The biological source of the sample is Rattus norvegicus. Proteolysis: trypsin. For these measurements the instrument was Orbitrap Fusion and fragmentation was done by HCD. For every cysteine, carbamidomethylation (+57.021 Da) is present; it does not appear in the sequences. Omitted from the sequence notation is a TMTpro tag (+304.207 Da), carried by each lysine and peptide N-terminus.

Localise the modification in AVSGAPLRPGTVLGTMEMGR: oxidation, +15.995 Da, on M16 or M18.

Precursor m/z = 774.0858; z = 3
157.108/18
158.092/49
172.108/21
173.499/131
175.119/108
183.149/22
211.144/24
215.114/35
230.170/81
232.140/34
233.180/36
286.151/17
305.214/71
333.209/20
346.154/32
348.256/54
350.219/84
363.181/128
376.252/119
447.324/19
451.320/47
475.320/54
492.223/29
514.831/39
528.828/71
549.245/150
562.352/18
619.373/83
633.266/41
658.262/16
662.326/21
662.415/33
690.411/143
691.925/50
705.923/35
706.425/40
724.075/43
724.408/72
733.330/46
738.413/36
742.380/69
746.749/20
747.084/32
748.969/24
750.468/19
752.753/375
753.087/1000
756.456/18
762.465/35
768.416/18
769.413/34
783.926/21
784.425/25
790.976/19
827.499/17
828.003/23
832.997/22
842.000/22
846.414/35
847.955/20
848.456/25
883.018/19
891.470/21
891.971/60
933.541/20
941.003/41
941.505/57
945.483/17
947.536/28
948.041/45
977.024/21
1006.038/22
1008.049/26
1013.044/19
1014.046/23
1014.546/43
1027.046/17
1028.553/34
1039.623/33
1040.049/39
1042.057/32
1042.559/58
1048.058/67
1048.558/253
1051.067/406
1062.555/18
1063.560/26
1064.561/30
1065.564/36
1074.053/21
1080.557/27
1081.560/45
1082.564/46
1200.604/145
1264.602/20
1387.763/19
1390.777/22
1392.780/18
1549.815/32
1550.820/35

Site = M16; peptide = AVSGAPLRPGTVLGTM[Oxidation]EMGR. For y3 at 363.181 and y4 at 492.223, M16 gives a match and placement on M18 gives none.

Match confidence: 0.99
Peaks accounted for: 175.119 [y1] | 232.140 [y2] | 363.181 [y3] | 492.223 [y4] | 1264.602 [y12] | 376.252 [b1] | 475.320 [b2] | 562.352 [b3] | 619.373 [b4] | 690.411 [b5] | 528.828 [b8++] | 705.923 [b12++] | 762.465 [b13++] | 790.976 [b14++] | 157.108 [y1-H2O] | 158.092 [y1-NH3] | 215.114 [y2-NH3] | 346.154 [y3-NH3] | 733.330 [y7-CH4SO] | 846.414 [y8-CH4SO] | 945.483 [y9-CH4SO] | 1200.604 [y12-CH4SO] | 1039.623 [b8-NH3] | 1064.561 [b19-H2O++] | 348.256 [a1] | 447.324 [a2] | 662.415 [a5] | 752.753 [parent-CH4SO+++] | 768.416 [parent-NH3+++] | 305.214 [cleaved tag] | 706.425 [b12++ 13C]